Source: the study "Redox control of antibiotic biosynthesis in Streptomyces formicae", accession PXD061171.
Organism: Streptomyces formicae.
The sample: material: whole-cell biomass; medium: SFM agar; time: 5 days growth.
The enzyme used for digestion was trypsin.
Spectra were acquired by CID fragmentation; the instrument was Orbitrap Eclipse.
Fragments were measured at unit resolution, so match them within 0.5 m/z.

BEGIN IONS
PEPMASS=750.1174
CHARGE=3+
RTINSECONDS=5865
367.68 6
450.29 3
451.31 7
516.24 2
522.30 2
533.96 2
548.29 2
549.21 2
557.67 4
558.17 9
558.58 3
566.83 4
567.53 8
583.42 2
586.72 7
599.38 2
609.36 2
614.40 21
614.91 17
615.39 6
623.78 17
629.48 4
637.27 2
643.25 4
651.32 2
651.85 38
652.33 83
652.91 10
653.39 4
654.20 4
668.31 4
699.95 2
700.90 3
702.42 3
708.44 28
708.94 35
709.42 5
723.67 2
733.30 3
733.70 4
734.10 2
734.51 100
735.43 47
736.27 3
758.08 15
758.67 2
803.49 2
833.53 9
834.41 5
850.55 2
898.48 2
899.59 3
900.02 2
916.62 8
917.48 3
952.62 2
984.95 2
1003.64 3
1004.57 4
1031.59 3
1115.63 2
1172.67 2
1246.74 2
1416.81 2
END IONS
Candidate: (+304.21)-GINLTIDTLGLVPDAK(+304.21)
Certainty: 0.99
PTMs: a TMTpro tag on the N-terminus and a TMTpro tag on K16 | Molecular formula: C89[13C]14H176N20[15N]4O30 | Theoretical neutral mass: 2247.3335 Da | Error: -1.4 ppm | From protein: Putative secreted protein (KY5_6592c, A0A291QIJ2) | Residues: 186-201 | Organism: Streptomyces formicae | Residues the ladder does not order: G1-L4, P13-A15
Annotation: y1 at 451.31, b8^2 at 566.83, y9^2 at 609.36, b9-H2O^2 at 614.40, b9^2 at 623.78, b10^2 at 652.33, b4 at 702.42, b11^2 at 708.44, y11^2 at 723.67, y4 at 734.51, y4 iso1 at 735.43, b12^2 at 758.08, y5 at 833.53, y5 iso1 at 834.41, b6 at 916.62, b6 iso1 at 917.48, y7 at 1003.64, b7 at 1031.59